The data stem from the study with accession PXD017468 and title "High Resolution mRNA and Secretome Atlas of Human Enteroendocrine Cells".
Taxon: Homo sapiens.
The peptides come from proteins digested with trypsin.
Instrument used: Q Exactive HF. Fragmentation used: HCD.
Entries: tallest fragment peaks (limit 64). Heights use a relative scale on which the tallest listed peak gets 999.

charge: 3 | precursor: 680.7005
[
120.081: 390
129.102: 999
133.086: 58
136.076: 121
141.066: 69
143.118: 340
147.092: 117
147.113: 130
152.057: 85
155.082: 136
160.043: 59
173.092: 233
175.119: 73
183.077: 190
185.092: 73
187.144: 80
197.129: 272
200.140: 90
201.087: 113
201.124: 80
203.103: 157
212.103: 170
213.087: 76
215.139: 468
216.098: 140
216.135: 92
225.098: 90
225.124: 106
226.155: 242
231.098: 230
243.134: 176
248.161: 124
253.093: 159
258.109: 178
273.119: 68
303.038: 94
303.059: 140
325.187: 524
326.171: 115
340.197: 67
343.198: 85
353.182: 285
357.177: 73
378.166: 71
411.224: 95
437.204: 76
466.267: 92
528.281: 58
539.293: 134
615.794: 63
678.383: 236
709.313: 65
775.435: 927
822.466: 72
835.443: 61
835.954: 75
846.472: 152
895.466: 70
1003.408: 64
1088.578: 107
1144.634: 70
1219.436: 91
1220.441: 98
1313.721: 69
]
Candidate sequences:
1. EAGILENPKNQAPPGLYTK (prob. 99%)
Elemental formula: C91H146N24O29; Theoretical neutral mass: 2039.0688 Da; Error: +5.3 ppm; Intensity explained: 43%; Species: Homo sapiens; Measured neutral mass: 2039.080 Da; Specificity: one end was not made by the enzyme
Fragment annotation:
129.102 y1-H2O
775.435 y7
353.182 b4-H2O
678.383 y6
173.092 a2
183.077 b2-H2O
258.109 b3
846.472 y8
539.293 PKNQA internal
147.113 y1
248.161 y2
136.076 Imm-Y
201.087 b2
1088.578 y10
411.224 y3
466.267 b5-H2O
357.177 LEN internal
1313.721 y12
340.197 NPK internal
835.443 y15++
528.281 PPGLY internal